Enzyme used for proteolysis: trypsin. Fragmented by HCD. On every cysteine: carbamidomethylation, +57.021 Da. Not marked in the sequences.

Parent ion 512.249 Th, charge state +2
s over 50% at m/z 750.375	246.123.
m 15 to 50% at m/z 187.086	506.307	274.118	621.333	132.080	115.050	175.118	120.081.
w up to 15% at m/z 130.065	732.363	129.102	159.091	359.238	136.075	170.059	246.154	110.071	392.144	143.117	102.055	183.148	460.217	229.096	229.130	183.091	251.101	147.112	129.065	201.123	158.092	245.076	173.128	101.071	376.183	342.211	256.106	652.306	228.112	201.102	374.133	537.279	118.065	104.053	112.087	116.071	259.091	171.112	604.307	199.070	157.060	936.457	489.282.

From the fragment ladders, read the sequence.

The uncharged mass of the precursor at m/z 512.249 (2+) is 1022.483 Da.

y ions in order from the C-terminus, measured from water plus a proton (19.018):
y1 175.118: +156.100 = R
y2 246.154: +71.036 = A
y3 359.238: +113.084 = L/I
y4 506.307: +147.069 = F
y5 621.333: +115.026 = D
y6 750.375: +129.042 = E
y7 936.457: +186.082 = W
Final y -> MH+: 87.03 = S

The peptide matched here is SWEDFLAR; its mass is calculated as 1022.482 Da. Note that the steps do not separate L from I.

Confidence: 99%
Fragment assignments:
750.375	y6
246.123	a2
506.307	y4
274.118	b2
621.333	y5
175.118	y1
120.081	immonium F
732.363	y6-H2O
159.091	immonium W
359.238	y3
246.154	y2
392.144	internal-EDF
102.055	immonium E
460.217	y7-NH3^2
229.130	y2-NH3
158.092	y1-NH3
245.076	internal-ED
376.183	internal-DFL
342.211	y3-NH3
256.106	b2-H2O
374.133	internal-EDF-H2O
112.087	immonium R-NH3
604.307	y5-NH3
936.457	y7
489.282	y4-NH3